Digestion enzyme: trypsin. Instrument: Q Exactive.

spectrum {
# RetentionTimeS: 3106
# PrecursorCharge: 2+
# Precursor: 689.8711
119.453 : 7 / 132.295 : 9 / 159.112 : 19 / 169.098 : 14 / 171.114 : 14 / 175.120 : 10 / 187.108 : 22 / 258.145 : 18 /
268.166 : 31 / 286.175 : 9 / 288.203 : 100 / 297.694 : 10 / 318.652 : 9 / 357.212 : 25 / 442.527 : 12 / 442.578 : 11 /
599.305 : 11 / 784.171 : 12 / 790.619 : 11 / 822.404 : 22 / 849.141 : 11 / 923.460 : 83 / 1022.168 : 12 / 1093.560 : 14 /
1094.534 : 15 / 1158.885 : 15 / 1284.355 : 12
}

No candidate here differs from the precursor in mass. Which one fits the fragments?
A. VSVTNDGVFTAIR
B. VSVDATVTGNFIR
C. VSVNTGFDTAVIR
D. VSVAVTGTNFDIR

Candidate D. Matching the b and y ions to the spectrum gives 5 for A, 5 for B, 5 for C and 8 for D.

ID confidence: very strong
Fragment matches:
a2 159.112
b2-H2O 169.098
int VA 171.114
y1 175.120
b2 187.108
int SVA 258.145
b3-H2O 268.166
b3 286.175
y2 288.203
b4 357.212
y7 822.404
y8 923.460
y10 1093.560